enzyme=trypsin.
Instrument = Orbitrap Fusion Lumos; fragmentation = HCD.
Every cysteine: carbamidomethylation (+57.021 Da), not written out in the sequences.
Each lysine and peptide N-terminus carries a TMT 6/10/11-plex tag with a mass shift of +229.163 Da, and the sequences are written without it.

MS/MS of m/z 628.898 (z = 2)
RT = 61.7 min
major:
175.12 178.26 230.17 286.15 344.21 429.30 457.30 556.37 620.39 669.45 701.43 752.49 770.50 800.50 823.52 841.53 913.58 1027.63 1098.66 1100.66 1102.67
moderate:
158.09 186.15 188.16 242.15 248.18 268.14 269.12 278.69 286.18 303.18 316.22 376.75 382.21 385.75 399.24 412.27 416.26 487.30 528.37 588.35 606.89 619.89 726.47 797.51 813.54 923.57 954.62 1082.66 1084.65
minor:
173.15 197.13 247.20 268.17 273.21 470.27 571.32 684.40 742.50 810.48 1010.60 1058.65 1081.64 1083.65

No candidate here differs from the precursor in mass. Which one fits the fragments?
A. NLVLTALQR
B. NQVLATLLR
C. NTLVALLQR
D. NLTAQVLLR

A
Number of matched b and y ions: 15 for A, 5 for B, 9 for C and 6 for D.

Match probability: 0.99
Annotated peaks:
- y1, 175.12
- y2, 303.18
- y3, 416.26
- y4, 487.30
- y5, 588.35
- y6, 701.43
- y7, 800.50
- y8, 913.58
- b1, 344.21
- b2, 457.30
- b3, 556.37
- b4, 669.45
- b5, 770.50
- b6, 841.53
- b7, 954.62
- y1-NH3, 158.09
- y2-NH3, 286.15
- y3-NH3, 399.24
- y4-NH3, 470.27
- y5-NH3, 571.32
- y6-NH3, 684.40
- b5-H2O, 752.49
- b6-H2O, 823.52
- a1, 316.22
- a2, 429.30
- a3, 528.37
- a5, 742.50
- a6, 813.54
- precursor-H2O^2, 619.89
- precursor-NH3^2, 620.39
- internal LQ, 242.15
- internal LTA-H2O, 268.17
- internal LTA, 286.18
- intact tag, 230.17